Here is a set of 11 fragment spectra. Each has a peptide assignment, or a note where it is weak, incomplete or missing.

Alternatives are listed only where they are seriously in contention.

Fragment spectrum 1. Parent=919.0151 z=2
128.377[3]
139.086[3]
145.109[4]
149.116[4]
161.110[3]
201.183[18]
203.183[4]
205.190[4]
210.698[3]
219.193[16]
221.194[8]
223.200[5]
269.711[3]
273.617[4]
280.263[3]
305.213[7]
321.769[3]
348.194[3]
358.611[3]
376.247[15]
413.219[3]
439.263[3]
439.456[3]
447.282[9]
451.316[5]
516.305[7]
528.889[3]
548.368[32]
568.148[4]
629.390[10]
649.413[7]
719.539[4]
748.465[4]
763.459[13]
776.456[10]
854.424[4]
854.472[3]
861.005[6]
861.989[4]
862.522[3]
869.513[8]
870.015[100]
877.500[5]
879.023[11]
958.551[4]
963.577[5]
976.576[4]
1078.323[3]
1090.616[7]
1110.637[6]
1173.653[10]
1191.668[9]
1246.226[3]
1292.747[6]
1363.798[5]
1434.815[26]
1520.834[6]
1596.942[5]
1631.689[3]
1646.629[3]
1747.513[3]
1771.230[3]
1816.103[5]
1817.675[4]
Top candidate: [iTRAQ8plex]-AAS[Phospho]LFTVNTPK[iTRAQ8plex]
ID confidence: highly likely
Matched peaks:
y1 451.316
y2 548.368
y3 649.413
y4 763.459
y5 862.522
y6 963.577
y7 1110.637
b1 376.247
b2 447.282
y9-H3PO4 1292.747
b3-H3PO4 516.305
b4-H3PO4 629.390
b5-H3PO4 776.456
b6-H3PO4 877.500
b7-H3PO4 976.576
b8-H3PO4 1090.616
b9-H3PO4 1191.668
p-H3PO4^2 870.015
internal FTV 348.194
whole tag 305.213

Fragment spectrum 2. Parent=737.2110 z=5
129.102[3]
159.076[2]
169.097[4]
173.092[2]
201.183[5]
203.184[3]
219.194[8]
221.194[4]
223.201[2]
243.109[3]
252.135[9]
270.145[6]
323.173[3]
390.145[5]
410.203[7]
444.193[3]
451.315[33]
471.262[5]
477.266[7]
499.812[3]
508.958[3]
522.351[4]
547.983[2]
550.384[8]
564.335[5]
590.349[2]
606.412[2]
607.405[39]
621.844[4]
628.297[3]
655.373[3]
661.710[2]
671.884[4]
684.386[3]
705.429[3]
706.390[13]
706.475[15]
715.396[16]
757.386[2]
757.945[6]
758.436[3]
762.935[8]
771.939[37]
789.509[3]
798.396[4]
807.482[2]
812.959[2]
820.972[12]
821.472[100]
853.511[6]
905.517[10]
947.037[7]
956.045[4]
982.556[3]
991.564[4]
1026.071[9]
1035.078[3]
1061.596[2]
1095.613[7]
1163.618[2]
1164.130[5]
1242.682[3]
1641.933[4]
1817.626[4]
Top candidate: [iTRAQ8plex]-NFK[iTRAQ8plex]ESQSIVPATASAEGLFGGQM[Oxidation]VGVK[iTRAQ8plex] with an M+1 precursor
ID confidence: almost certain
Matched peaks:
y1 451.315
y2 550.384
y3 607.405
y4 706.475
y5 853.511
y8 1095.613
y9 1242.682
y9^2 621.844
b3^2 499.812
b4^2 564.335
b6^2 671.884
b7^2 715.396
b8^2 771.939
b9 1641.933
b9^2 821.472
b11^2 905.517
b12^2 956.045
b13^2 991.564
b14^2 1035.078
b17^2 1163.618
y5-CH4SO 789.509
b7-H2O^2 706.390
b8-H2O^2 762.935
b9-NH3^2 812.959
b12-H2O^2 947.037
b13-H2O^2 982.556
b14-H2O^2 1026.071
b15-H2O^2 1061.596
internal AS 159.076
internal PA 169.097
internal AT 173.092
internal GGQ 243.109
internal PAT-H2O 252.135
internal PAT 270.145
internal GGQM[Oxidation] 390.145
b17^2 iso1 1164.130

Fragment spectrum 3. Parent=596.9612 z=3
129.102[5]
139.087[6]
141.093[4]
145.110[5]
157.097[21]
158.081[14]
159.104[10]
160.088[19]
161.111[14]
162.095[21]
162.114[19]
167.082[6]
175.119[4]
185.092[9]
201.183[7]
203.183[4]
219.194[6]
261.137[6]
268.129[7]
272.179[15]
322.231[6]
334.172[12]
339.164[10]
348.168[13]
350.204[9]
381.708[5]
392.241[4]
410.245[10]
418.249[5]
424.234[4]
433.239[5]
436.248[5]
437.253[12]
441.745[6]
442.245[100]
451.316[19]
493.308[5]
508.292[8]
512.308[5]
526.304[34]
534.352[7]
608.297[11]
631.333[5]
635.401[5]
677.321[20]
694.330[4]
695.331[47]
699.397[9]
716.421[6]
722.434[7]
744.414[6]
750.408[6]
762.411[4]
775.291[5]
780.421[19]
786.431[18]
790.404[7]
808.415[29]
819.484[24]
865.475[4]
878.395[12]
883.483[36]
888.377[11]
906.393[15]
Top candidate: [iTRAQ8plex]-SM[Oxidation]S[Phospho]SIPSTM[Oxidation]K[iTRAQ8plex]
ID confidence: about even
Could also be: [iTRAQ8plex]-S[Phospho]M[Oxidation]SSIPSTM[Oxidation]K[iTRAQ8plex] (less likely); [iTRAQ8plex]-SM[Oxidation]SS[Phospho]IPSTM[Oxidation]K[iTRAQ8plex] (less likely)
Matched peaks (top candidate):
y1 451.316
y3 699.397
y3^2 350.204
y4 786.431
y5 883.483
y5^2 442.245
b1 392.241
b5 906.393
y2-CH4SO 534.352
y3-CH4SO 635.401
y4-CH4SO 722.434
y5-CH4SO 819.484
y5-H2O 865.475
y5-CH4SO^2 410.245
y5-H2O^2 433.239
b3-H3PO4 608.297
b4-H3PO4 695.331
b4-H2O 775.291
b5-H3PO4 808.415
b5-H2O 888.377
a5 878.395
internal PS-CO 157.097
internal PS-H2O 167.082
internal PS 185.092

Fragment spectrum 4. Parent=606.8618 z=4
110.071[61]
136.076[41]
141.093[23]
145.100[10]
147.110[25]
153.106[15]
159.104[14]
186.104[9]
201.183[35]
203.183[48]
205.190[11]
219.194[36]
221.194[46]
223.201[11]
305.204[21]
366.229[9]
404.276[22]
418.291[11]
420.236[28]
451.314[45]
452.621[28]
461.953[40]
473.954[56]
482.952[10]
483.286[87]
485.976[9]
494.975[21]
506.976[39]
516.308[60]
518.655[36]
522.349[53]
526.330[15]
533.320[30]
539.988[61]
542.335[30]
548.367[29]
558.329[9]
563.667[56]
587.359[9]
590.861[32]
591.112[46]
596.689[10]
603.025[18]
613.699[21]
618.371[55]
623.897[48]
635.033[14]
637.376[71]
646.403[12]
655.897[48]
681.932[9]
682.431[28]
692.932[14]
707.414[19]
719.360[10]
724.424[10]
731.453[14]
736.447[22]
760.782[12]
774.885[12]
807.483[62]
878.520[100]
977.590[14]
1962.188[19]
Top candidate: [iTRAQ8plex]-VVDLM[Oxidation]K[iTRAQ8plex]HVAAVDAK[iTRAQ8plex]
ID confidence: almost certain
Matched peaks:
y1 451.314
y2 522.349
y3 637.376
y4 736.447
y5 807.483
y7 977.590
y11^3 603.025
b1 404.276
b3 618.371
b4 731.453
b6^2 655.897
b7^2 724.424
b7^3 483.286
b8^3 516.308
b9^3 539.988
b10^3 563.667
b11^3 596.689
b12^3 635.033
p-CH4SO^4 590.861
imm(H) 110.071
p-CH4SO^4 iso1 591.112

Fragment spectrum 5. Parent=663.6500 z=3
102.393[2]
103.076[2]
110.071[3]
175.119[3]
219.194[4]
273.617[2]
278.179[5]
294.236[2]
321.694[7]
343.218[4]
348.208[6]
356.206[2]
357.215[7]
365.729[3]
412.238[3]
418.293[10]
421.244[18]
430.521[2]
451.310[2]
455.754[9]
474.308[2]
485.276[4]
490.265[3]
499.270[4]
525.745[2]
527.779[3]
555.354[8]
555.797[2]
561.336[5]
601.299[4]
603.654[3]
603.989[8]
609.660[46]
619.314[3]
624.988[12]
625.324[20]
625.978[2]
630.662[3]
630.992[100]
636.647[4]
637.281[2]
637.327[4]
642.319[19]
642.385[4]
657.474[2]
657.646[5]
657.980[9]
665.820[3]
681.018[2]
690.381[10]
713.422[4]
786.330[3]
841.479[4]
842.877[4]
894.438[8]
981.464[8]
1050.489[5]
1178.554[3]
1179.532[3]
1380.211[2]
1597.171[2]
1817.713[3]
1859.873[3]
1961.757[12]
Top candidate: [iTRAQ8plex]-LHSAQS[Phospho]SGM[Oxidation]ESSVLR
ID confidence: almost certain
Matched peaks:
y1 175.119
y4 474.308
y5 561.336
y6 690.381
y8 894.438
y9 981.464
y14^2 786.330
b1 418.293
b2 555.354
b2^2 278.179
b3 642.385
b3^2 321.694
b4 713.422
b4^2 357.215
b5 841.479
b5^2 421.244
y10-H3PO4 1050.489
y10-H3PO4^2 525.745
y11-H3PO4 1178.554
b4-H2O^2 348.208
b5-H2O^2 412.238
b6-H3PO4^2 455.754
b7-H3PO4^2 499.270
b8-H3PO4^2 527.779
b9-H3PO4^2 601.299
b10-H3PO4^2 665.820
b13-NH3^2 842.877
p-H3PO4^3 630.992
p-CH4SO^3 642.319
p-H2O^3 657.646
p-NH3^3 657.980
imm(H) 110.071

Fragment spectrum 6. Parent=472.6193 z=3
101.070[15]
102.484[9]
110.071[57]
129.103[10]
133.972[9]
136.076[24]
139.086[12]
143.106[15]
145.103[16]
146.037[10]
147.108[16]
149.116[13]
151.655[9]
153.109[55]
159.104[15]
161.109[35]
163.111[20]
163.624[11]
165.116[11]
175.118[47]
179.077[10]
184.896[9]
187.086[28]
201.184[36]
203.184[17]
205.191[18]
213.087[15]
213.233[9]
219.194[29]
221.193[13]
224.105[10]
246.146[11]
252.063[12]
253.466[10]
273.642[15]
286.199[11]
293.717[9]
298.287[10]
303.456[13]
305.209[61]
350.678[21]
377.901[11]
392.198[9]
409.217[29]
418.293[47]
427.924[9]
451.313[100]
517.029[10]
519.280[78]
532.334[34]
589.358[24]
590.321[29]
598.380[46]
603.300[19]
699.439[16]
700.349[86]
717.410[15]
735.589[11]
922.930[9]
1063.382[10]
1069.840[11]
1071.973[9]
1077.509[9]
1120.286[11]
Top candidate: [iTRAQ8plex]-LNGQTFK[iTRAQ8plex]
ID confidence: almost certain
Matched peaks:
y1 451.313
y2 598.380
b1 418.293
b2 532.334
b3 589.358
b4 717.410
imm(Q) 101.070
whole tag 305.209

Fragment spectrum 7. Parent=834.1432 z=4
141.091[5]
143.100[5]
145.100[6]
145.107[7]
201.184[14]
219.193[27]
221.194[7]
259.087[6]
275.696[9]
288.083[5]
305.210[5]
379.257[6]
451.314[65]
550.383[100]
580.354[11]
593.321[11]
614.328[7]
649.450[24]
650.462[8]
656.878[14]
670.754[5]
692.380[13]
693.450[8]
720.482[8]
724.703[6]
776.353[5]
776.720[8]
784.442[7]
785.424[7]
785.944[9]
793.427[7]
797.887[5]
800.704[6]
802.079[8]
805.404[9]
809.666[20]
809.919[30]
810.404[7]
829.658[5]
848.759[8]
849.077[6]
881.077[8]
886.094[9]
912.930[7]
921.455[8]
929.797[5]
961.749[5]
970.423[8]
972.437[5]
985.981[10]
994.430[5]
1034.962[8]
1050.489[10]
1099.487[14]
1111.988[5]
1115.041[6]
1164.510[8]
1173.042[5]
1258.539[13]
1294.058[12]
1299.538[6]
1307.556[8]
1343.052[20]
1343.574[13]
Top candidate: [iTRAQ8plex]-SSNVTSK[iTRAQ8plex]S[Phospho]DDDDEEEDGDAVVK[iTRAQ8plex]
ID confidence: more likely than not
Could also be: [iTRAQ8plex]-SSNVTS[Phospho]K[iTRAQ8plex]SDDDDEEEDGDAVVK[iTRAQ8plex] (less likely)
Matched peaks (top candidate):
y1 451.314
y2 550.383
y2^2 275.696
y3 649.450
y4 720.482
b3 593.321
b4 692.380
b5 793.427
b7^2 656.878
b9^2 797.887
b11^2 912.930
b12^2 970.423
b13^2 1034.962
b14^2 1099.487
b18^2 1307.556
b19^2 1343.052
b12-H3PO4^2 921.455
b13-H3PO4^2 985.981
b14-H3PO4^2 1050.489
b15-H3PO4^2 1115.041
b18-H3PO4^2 1258.539
b19-H3PO4^2 1294.058
b20-H3PO4^2 1343.574
p-H3PO4^4 809.666
p-H2O^4 829.658
internal EE 259.087
internal DGD 288.083
whole tag 305.210
y3 iso1 650.462
p-H3PO4^4 iso1 809.919

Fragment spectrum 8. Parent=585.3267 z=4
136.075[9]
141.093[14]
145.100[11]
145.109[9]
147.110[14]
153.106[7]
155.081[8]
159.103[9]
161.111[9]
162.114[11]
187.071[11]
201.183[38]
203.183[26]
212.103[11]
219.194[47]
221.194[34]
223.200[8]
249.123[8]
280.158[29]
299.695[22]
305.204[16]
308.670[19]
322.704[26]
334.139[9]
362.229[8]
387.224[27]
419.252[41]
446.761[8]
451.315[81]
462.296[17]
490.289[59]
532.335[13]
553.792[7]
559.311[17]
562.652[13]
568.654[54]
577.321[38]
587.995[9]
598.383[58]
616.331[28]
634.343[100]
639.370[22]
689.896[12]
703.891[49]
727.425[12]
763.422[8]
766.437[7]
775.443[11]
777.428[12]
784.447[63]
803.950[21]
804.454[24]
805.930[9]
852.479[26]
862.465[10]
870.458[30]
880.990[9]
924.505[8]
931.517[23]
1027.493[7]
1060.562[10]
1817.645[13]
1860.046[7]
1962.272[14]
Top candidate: [iTRAQ8plex]-GGASGPGGK[iTRAQ8plex]EFGEFK[iTRAQ8plex] with an M+1 precursor
ID confidence: almost certain
Matched peaks:
y1 451.315
y2 598.383
y2^2 299.695
y3 727.425
y4 784.447
y5 931.517
y6 1060.562
y8^2 775.443
y9^2 803.950
y10^2 852.479
y10^3 568.654
y11^2 880.990
y12^2 924.505
b1 362.229
b2 419.252
b3 490.289
b4 577.321
b5 634.343
b9^2 639.370
b10^2 703.891
b11^2 777.428
b12^2 805.930
b13^2 870.458
y4-H2O 766.437
b4-H2O 559.311
b5-H2O 616.331
a3 462.296
internal GP 155.081
internal GE 187.071
internal GPG 212.103
internal EFG 334.139
y9^2 iso1 804.454

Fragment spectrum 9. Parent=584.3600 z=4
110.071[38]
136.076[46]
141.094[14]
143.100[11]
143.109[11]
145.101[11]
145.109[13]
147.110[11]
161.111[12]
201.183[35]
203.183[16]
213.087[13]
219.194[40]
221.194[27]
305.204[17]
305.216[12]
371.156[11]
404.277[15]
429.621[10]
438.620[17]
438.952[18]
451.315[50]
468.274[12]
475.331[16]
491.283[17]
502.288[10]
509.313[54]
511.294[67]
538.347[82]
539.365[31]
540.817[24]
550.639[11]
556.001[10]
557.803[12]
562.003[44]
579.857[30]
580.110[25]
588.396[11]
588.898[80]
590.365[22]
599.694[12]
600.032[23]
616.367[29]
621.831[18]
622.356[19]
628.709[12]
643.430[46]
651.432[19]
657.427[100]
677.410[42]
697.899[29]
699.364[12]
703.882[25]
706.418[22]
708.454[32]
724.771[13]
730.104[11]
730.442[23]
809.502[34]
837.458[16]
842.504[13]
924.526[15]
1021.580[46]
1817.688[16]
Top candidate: [iTRAQ8plex]-VLK[iTRAQ8plex]QVHPDTGISK[iTRAQ8plex]
ID confidence: almost certain
Matched peaks:
y1 451.315
y2 538.347
y3 651.432
y4 708.454
y5 809.502
y6 924.526
y7 1021.580
y7^2 511.294
b1 404.277
b3^2 475.331
b4^2 539.365
b5^2 588.898
b6^2 657.427
b6^3 438.620
b8^3 509.313
b10^2 842.504
b10^3 562.003
b11^3 599.694
b12^3 628.709
y7-H2O^2 502.288
p-H2O^4 579.857
p-NH3^4 580.110
internal PD 213.087
internal PDTG 371.156
imm(H) 110.071
whole tag 305.216
b6^3 iso1 438.952
b11^3 iso1 600.032

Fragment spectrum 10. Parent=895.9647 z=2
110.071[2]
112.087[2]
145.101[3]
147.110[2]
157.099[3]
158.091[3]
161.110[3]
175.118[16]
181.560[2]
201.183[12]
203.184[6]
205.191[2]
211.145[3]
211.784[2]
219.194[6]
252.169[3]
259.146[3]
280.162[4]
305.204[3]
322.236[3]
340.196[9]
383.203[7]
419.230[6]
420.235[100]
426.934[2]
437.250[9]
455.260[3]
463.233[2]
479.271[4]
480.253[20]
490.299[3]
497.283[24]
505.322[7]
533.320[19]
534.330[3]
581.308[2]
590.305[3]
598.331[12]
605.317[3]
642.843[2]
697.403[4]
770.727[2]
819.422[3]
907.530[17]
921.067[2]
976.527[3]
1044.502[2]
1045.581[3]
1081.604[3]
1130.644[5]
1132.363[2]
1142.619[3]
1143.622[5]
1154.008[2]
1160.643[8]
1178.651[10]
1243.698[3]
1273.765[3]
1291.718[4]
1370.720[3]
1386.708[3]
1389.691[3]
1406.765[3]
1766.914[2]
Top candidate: [iTRAQ8plex]-DIPSS[Phospho]PLVTPPGAR
ID confidence: highly likely
Could also be: [iTRAQ8plex]-DIPS[Phospho]SPLVTPPGAR (less likely)
Matched peaks (top candidate):
y1 175.118
y5 497.283
y6 598.331
y7 697.403
y9 907.530
b1 420.235
b2 533.320
y1-NH3 158.091
y4-NH3 383.203
y5-NH3 480.253
y7-H2O^2 340.196
y12-H3PO4 1160.643
a2 505.322
internal IP 211.145
imm(R-NH3) 112.087
b2 iso1 534.330

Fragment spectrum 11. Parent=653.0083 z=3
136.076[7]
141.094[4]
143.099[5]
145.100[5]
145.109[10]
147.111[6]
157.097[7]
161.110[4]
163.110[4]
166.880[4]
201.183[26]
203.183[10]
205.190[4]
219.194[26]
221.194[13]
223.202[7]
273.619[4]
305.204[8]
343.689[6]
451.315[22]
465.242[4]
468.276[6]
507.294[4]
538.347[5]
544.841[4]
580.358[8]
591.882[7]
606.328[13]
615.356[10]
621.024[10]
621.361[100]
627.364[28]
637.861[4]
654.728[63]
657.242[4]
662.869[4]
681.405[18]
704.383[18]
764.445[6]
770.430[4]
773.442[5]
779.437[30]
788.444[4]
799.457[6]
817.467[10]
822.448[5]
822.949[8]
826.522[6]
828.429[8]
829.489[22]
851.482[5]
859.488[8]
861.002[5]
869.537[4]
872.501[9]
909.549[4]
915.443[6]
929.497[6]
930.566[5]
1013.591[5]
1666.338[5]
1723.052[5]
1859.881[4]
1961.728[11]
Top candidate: [iTRAQ8plex]-TTS[Phospho]QLLTM[Oxidation]TEK[iTRAQ8plex]
ID confidence: highly likely
Could also be: [iTRAQ8plex]-TT[Phospho]SQLLTM[Oxidation]TEK[iTRAQ8plex] (less likely)
Matched peaks (top candidate):
y1 451.315
y2 580.358
y3 681.405
y4 828.429
y5 929.497
y5^2 465.242
b2 507.294
b5 915.443
y4-CH4SO 764.445
b4-H3PO4 704.383
b5-H3PO4 817.467
b6-H3PO4 930.566

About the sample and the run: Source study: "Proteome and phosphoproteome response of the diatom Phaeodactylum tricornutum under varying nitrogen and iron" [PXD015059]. Species of origin: Phaeodactylum tricornutum. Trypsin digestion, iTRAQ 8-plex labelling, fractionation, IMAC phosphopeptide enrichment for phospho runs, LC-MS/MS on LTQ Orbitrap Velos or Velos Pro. MS/MS acquired on LTQ Orbitrap Velos.